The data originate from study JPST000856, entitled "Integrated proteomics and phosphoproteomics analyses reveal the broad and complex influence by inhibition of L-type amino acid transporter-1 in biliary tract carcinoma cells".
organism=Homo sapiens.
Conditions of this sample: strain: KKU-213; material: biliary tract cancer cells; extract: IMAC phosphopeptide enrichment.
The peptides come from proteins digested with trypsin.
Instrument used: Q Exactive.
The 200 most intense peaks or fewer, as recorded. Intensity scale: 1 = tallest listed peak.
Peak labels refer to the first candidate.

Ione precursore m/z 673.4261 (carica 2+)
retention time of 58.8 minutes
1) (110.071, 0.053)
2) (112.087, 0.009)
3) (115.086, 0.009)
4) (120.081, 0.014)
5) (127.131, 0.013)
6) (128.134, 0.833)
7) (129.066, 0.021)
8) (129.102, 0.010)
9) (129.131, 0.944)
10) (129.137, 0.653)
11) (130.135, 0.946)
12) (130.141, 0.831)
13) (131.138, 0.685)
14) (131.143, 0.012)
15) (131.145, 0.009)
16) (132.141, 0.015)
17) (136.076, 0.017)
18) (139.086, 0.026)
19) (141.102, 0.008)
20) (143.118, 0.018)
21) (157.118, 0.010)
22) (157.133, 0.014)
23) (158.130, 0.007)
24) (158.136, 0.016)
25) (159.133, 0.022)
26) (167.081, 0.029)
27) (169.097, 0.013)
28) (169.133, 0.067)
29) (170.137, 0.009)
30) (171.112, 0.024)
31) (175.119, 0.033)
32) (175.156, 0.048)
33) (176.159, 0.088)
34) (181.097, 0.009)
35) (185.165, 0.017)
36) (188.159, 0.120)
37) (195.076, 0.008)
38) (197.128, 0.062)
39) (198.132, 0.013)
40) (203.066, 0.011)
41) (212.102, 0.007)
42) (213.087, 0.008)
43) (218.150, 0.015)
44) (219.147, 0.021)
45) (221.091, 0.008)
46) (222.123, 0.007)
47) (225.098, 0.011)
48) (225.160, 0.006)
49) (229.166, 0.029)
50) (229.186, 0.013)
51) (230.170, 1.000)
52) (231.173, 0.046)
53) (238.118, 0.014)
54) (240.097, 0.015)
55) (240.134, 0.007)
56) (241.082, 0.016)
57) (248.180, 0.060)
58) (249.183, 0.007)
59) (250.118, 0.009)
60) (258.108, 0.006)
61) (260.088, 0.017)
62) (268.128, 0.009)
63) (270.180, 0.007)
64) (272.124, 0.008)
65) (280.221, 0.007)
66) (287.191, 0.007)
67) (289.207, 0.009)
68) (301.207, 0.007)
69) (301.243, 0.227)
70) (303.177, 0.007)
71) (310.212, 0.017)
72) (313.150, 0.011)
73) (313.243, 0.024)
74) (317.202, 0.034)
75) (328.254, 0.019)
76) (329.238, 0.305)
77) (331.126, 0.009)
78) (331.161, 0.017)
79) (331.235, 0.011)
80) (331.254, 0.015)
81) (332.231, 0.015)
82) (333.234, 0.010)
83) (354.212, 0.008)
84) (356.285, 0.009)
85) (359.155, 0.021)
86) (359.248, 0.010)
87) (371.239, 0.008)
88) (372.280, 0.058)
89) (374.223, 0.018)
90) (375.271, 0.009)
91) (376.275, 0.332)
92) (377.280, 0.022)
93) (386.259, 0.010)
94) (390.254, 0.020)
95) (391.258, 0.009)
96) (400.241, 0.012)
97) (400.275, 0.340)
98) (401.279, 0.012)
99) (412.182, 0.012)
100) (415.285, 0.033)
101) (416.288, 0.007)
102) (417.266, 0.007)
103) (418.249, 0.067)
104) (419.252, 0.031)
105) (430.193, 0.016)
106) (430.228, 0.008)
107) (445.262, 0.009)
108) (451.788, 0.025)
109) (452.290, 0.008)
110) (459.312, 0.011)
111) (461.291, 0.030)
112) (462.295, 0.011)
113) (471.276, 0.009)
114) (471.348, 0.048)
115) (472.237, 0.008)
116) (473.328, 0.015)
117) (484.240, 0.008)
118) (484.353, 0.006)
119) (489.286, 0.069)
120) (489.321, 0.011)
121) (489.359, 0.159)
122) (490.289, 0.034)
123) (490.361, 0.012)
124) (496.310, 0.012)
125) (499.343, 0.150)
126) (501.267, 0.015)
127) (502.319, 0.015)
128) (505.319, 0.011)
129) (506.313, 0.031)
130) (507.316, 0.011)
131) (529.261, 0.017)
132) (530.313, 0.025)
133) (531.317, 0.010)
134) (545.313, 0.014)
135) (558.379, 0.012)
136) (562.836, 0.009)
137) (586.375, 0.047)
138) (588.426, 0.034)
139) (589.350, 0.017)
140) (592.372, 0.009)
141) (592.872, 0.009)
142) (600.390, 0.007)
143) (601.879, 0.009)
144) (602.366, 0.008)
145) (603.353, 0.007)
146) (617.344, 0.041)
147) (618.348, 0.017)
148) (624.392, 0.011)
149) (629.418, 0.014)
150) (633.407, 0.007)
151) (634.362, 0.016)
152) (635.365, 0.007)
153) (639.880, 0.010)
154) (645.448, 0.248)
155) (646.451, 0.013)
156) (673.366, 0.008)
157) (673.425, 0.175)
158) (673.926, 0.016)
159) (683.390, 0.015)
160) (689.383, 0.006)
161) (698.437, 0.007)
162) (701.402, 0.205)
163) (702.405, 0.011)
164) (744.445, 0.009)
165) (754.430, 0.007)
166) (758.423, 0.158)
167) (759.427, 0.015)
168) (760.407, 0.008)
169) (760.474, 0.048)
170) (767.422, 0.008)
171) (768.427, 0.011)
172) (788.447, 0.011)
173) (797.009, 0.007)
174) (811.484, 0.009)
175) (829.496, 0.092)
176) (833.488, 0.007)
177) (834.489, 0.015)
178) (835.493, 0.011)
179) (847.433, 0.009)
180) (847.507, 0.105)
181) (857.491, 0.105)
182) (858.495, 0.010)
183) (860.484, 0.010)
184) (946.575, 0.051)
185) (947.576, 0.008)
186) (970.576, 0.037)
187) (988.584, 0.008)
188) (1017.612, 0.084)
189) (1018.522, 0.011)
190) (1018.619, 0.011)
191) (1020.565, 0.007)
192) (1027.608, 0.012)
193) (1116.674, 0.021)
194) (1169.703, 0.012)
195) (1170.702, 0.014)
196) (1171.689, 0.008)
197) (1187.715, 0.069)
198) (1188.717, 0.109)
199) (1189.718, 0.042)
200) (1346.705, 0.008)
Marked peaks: y1 +K[TMT6plex] 376.275, y2 +I 489.359, y3 +V 588.426, y4 +G 645.448, y5 +D 760.474, y6 +S 847.507, y7 +V 946.575, y8 +A 1017.612, b1 +[TMT6plex]-V 329.238, b2 +A 400.275, b3 +V 499.343, b4 +S 586.375, b5 +D 701.402, b6 +G 758.423, b7 +V 857.491, b8 +I 970.576, y1-NH3 359.248, y6-H2O 829.496, b5-H2O 683.390, a1 301.243, a2 372.280, a3 471.348, a4 558.379, parent++ 673.425, int. AV-CO 143.118, int. AV 171.112, int. SD 203.066, int. SDG 260.088, int. GVI 270.180, int. DGV 272.124, int. VSDG 359.155, whole tag 230.170, tag reporter 127.131, tag reporter 128.134, tag reporter 129.131, tag reporter 129.137, tag reporter 130.135, tag reporter 130.141, tag reporter 131.138, tag reporter 131.143, tag reporter 131.145, tag reporter 13C 132.141, whole tag 13C 231.173, y1 13C 377.280, b2 13C 401.279, y2 13C 490.361, y4 13C 646.451, parent++ 13C 673.926, b5 13C 702.405, b6 13C 759.427, b7 13C 858.495, y7 13C 947.576, y8 13C 1018.619
Likeliest peptide: [TMT6plex]-VAVSDGVIK[TMT6plex]
Confidence in the match: 99%
Precursor error: -0.4 ppm | Explained intensity: 78% | Backbone bonds with an ion: 8 of 8 | From protein: Cofilin-1 (CFL1, P23528) | Taxon: Homo sapiens | Precursor neutral mass: 1344.838 Da | Termini: one end was not made by the enzyme | Order not fixed by the main ion series: none